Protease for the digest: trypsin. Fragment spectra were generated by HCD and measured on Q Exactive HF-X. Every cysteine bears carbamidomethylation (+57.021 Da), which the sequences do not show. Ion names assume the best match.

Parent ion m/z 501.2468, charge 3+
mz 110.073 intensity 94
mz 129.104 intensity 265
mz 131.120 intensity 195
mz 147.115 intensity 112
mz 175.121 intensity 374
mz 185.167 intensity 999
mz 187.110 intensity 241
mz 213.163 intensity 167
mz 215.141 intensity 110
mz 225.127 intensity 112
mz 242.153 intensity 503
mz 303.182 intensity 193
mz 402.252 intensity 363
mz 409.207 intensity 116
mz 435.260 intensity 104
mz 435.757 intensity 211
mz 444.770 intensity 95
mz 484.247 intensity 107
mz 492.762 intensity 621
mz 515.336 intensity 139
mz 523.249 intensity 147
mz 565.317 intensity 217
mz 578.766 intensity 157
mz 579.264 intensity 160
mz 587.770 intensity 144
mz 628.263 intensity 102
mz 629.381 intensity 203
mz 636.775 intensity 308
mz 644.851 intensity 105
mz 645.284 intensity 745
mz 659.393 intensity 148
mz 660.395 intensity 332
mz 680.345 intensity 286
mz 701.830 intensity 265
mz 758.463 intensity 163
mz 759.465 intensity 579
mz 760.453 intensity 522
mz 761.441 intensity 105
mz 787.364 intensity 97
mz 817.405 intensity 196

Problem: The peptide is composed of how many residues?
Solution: 12 residues.

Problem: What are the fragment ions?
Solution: 175.121 = y1, 402.252 = y3, 565.317 = y4, 680.345 = y5, 817.405 = y6, 409.207 = y6++, 523.249 = y8++, 587.770 = y9++, 645.284 = y10++, 701.830 = y11++, 213.163 = b2, 578.766 = y9-H2O++, 579.264 = y9-NH3++, 636.775 = y10-NH3++, 185.167 = a2, 110.073 = imm. H

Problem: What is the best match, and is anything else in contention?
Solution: VIDENNHDYNLR (firm, 99%)

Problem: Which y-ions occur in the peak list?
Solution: y1, y3, y4, y5, y6, y8, y9, y10 and y11.